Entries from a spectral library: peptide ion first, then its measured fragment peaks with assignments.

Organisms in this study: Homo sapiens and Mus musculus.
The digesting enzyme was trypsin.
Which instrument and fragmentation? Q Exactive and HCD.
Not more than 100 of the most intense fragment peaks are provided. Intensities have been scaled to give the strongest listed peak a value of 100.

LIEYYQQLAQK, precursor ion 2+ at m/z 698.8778
101.071 7 imm. Q
102.055 24 imm. E
105.066 64
112.039 9
115.087 12
120.081 11
129.102 23 y1-H2O
130.050 23
130.087 26 y1-NH3
136.076 24 imm. Y
143.082 9
147.113 49 y1
164.034 7
171.076 7
181.061 40
185.092 29
198.087 8
199.072 36
199.181 94 a2
201.124 11
203.103 7
213.087 14
215.139 9
216.098 100
217.081 8
227.067 6
227.176 40 b2
229.119 7
241.082 59
244.093 11
245.077 10
246.182 28
249.123 8
258.145 7 y2-NH3
259.092 19
262.140 18
265.118 7
291.168 9
292.130 7
296.088 7
296.125 9
314.098 32
314.135 9
331.125 39
332.106 14
342.129 48
346.211 16 y3
356.220 15 b3
357.178 7
359.155 17
360.142 16
362.205 8
376.183 65
405.215 6
406.195 9
409.184 8
409.245 31
420.187 7
425.170 45
427.182 9
431.228 9 y7-NH3 2+
442.159 7
443.182 54
458.225 7
459.293 11 y4
460.171 7
472.238 6
480.282 26
489.267 29
496.206 7
510.772 8
514.215 19
552.286 8
587.349 10 y5
590.315 47
591.311 7
606.327 16
615.265 7
650.386 31
681.332 10
703.337 18
705.337 7
715.405 11 y6
720.356 7
737.383 55
765.419 25
850.469 23
866.463 53
878.479 18 y7
919.487 12
922.448 7
937.500 95
1038.542 37
1041.538 13 y8
1042.529 9
1066.533 19
1139.588 10
1170.586 24 y9
1171.573 14
1181.564 48
Estimated probability: 0.99

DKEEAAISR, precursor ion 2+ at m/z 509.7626
101.071 15
102.055 22 imm. E
110.071 20
120.081 12
129.066 12
129.102 100
130.086 25
131.082 7
133.061 7
136.076 35
141.066 23
147.113 53
154.050 13
156.077 12
157.061 37
158.092 13 y1-NH3
159.077 11
167.094 12
169.061 26
171.076 14
171.150 7
173.129 16
174.087 6
175.119 27 y1
177.102 26
184.072 25
186.087 38
189.087 39
199.072 7
201.123 14
202.083 17
207.113 30
209.092 18
212.103 7
217.082 29
218.150 17
222.124 18
226.118 33 b2-H2O
230.078 19
234.145 13
240.134 9
244.094 21
244.127 16 b2
246.156 6
249.099 7
258.144 13
262.153 9 y2
266.125 21
266.160 8
268.093 8
272.172 19
276.157 7
283.105 10
284.088 12
291.166 23
295.097 8
301.114 30
310.176 23
313.115 13
318.141 7
331.125 10
333.158 8
343.160 11
355.164 11 b3-H2O
373.171 17 b3
379.207 8
390.200 16
392.214 62
394.136 8
397.212 9
412.143 12
446.272 15 y4
447.256 27
452.250 13 y8 2+
474.271 10
478.247 9
487.250 6
491.283 56
500.754 13 precursor-H2O 2+
503.283 10
517.311 30 y5
557.303 7
558.290 10
574.320 10
575.316 19
590.352 43
603.306 8
618.320 7
646.352 42 y6
688.403 24
689.348 9
701.385 13
718.415 16
726.359 11
757.386 15 b7
775.395 68 y7
803.391 22
817.447 18
833.437 39
958.445 7
Estimated probability: 0.99